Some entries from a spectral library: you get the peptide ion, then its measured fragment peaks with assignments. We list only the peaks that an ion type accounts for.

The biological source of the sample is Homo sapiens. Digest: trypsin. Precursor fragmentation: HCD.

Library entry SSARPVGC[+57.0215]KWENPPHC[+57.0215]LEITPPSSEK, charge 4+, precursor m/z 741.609
1100.59 [15] <y10>
1053.48 [14] <b18^2>
987.50 [32] <y9>
943.48 [16] <b9>
858.45 [22] <y8>
852.41 [30] <b15^2>
815.38 [24] <b8>
796.39 [30] <y14^2>
787.39 [10] <y14-18^2>
745.37 [41] <y7>
735.34 [11] <b13^2>
702.66 [42] <b18^3>
686.82 [22] <b12^2>
678.31 [13] <b12-17^2>
659.64 [13] <b17^3>
644.32 [100] <y6>
621.95 [27] <b16^3>
568.61 [11] <b15^3>
565.28 [14] <b10^2>
547.27 [16] <y5>
402.21 [10] <b4>
322.67 [17] <y6^2>
215.14 [11] <internal-IT>
159.09 [15] <W immonium>
159.08 [13] <internal-SA>
147.11 [31] <y1>
141.07 [11] <internal-SA-18>
133.04 [19] <C(cam) immonium>
130.09 [17] <y1-17>
129.10 [87] <y1-18>
110.07 [30] <H immonium>
102.06 [12] <E immonium>
Match confidence: almost certain, 99%